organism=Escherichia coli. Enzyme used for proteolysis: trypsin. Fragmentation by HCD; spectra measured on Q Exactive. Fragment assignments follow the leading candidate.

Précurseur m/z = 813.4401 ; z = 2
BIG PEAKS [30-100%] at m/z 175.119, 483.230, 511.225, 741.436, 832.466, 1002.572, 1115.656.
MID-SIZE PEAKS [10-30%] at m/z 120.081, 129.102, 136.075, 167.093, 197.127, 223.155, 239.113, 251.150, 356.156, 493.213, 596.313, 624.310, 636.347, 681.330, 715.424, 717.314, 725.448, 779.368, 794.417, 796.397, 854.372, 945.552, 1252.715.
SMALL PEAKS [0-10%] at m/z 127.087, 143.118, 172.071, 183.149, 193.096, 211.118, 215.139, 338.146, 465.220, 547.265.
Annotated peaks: 175.12 y1 +R, 636.35 y5, 832.47 y7 +PV, 945.55 y8 +L, 1002.57 y9 +G, 1115.66 y10 +L, 1252.72 y11 +H, 172.07 b2 +[Carbamidomethyl]-GG, 511.23 b5 +TTH, 624.31 b6 +L, 681.33 b7 +G, 794.42 b8 +L, 356.16 b4-H2O, 493.21 b5-H2O, 483.23 a5, 596.31 a6, 197.13 internal-PV, 211.12 internal-TH-CO, 223.16 internal-HL-CO, 239.11 internal-TH, 251.15 internal-HL, 120.08 immonium F
Matches:
- [Carbamidomethyl]-GGTTHLGLPVFNTVR | 70%
Observed mass: 1624.866 Da